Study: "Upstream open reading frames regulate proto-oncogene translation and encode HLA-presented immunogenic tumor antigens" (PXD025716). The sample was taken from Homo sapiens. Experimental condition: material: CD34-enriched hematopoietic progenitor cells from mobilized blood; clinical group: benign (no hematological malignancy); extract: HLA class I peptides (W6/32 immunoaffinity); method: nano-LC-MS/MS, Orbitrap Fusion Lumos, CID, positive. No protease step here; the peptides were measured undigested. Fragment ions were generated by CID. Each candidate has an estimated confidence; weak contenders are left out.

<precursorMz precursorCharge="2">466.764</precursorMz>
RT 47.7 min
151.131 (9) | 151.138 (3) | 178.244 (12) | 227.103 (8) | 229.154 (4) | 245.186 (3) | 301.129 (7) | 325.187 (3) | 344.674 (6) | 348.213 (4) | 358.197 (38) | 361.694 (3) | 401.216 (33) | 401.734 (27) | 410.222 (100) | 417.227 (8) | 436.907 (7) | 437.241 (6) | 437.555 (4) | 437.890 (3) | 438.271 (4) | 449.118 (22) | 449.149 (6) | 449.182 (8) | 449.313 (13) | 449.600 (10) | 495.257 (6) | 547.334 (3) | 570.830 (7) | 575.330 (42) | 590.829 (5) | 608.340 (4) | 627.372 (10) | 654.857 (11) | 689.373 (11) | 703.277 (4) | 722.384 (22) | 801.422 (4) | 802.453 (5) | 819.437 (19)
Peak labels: y3 +PEL 358.197 | y4 +H 495.257 | y5 +I 608.340 | y6 +N 722.384 | y6++ 361.694 | y7 +P 819.437 | y7++ 410.222 | b3 +LPN 325.187 | b4 +I 438.271 | b5 +H 575.330 | b7 +PE 801.422 | b7++ 401.216 | a5 547.334 | internal PE 227.103
Ranked matches:
1. LPNIHPEL - 99%
Modified residues: none; Formula: C43H69N11O12; Theoretical neutral mass: 931.5127 Da; Intensity explained: 58%; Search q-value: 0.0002; Species: Homo sapiens; Order not shown by the fragments: P6-E7